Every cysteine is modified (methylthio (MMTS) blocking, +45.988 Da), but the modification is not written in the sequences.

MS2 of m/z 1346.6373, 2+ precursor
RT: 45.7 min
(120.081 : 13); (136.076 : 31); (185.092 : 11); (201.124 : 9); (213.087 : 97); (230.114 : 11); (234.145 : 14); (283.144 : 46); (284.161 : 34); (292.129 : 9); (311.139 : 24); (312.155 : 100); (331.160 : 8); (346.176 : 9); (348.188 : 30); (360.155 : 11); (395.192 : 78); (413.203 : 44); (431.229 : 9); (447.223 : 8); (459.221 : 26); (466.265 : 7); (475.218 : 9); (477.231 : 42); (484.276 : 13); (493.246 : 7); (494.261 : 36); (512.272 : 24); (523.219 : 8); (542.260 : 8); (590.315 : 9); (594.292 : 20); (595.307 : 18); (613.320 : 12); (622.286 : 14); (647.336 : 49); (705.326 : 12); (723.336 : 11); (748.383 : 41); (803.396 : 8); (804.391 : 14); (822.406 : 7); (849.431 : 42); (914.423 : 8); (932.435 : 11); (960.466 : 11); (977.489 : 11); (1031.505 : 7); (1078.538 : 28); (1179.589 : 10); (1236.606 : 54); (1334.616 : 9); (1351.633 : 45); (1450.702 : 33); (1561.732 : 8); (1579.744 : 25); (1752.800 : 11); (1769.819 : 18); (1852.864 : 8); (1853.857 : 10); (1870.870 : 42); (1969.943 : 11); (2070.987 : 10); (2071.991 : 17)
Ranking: {"YFPDVTVTW[Trp->Kynurenin]EVDGTTQTTGIENSK": "high, 90%"}
Mods: oxidation to kynurenine on W9
Formula: C118H178N28O44
Calculated mass: 2691.2552 Da
Explained intensity: 81%
Neutral mass: 2691.260 Da
Order taken from the database: Y1-F2, P3-D4, S23-K24
Ion assignments: 234.15 y2 +SK, 348.19 y3 +N, 477.23 y4 +E, 590.32 y5 +I, 647.34 y6 +G, 748.38 y7 +T, 849.43 y8 +T, 977.49 y9 +Q, 1078.54 y10 +T, 1179.59 y11 +T, 1236.61 y12 +G, 1351.63 y13 +D, 1450.70 y14 +V, 1579.74 y15 +E, 1769.82 y16 +W[Trp->Kynurenin], 1870.87 y17 +T, 1969.94 y18 +V, 2070.99 y19 +T, 311.14 b2 +YF, 523.22 b4 +PD, 622.29 b5 +V, 723.34 b6 +T, 822.41 b7 +V, 331.16 y3-NH3, 459.22 y4-H2O, 960.47 y9-NH3, 1334.62 y13-NH3, 1561.73 y15-H2O, 1752.80 y16-NH3, 1852.86 y17-H2O, 705.33 b6-H2O, 804.39 b7-H2O, 283.14 a2, 594.29 a5, 185.09 internal PD-CO, 201.12 internal VT, 213.09 internal PD, 230.11 internal TQ, 292.13 internal TW[Trp->Kynurenin], 312.16 internal PDV, 360.16 internal FPD, 413.20 internal PDVT, 512.27 internal PDVTV, 613.32 internal PDVTVT, 120.08 imm. F, 136.08 imm. Y, 1853.86 y17-H2O iso1, 2071.99 y19 iso1

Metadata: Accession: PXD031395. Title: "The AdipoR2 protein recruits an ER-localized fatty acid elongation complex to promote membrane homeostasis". The study's record names Caenorhabditis elegans and Homo sapiens. Experimental condition: strain: HEK293; material: cells; genotype: HA::AdipoR2 stable expression; extract: anti-HA immunoprecipitate; method: Q Exactive HF, HCD. Digestion of the proteins employed trypsin. Ions fragmented via HCD.